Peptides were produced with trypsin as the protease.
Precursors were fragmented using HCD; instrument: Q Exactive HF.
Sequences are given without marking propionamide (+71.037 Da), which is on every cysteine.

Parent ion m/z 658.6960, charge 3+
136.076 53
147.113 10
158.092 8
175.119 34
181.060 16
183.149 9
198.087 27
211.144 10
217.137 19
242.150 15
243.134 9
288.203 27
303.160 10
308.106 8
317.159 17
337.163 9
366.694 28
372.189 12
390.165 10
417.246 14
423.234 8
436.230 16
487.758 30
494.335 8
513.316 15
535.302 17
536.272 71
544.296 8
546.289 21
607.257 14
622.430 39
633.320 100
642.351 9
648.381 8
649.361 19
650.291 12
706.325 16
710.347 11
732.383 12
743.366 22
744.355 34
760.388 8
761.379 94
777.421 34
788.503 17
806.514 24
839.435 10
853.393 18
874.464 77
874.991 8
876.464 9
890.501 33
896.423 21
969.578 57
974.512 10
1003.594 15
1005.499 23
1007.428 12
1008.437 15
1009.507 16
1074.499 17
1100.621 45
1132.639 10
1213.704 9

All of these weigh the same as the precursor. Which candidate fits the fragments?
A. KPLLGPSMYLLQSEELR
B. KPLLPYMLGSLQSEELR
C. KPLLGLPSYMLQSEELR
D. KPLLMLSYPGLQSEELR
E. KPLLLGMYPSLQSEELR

C - KPLLGLPSYMLQSEELR. Looking at matched b and y ions, we get 10 for A, 10 for B, 13 for C, 10 for D and 11 for E.

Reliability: 0.99
Fragment ions: y5 = 633.320, y6 = 761.379, y7 = 874.464, b9 = 969.578, imm Y = 136.076, b10 = 1100.621, b6 = 622.430, y1 = 175.119, y6-NH3 = 744.355, y2 = 288.203, b8 = 806.514, y8 = 1005.499, y6-H2O = 743.366, y4 = 546.289, b8-H2O = 788.503, int(LQ) = 242.150, y3 = 417.246, y6-H2O++ = 372.189, int(PL) = 211.144, int(PL-CO) = 183.149, b11 = 1213.704, int(EL) = 243.134, y1-NH3 = 158.092, int(PLLGL) = 494.335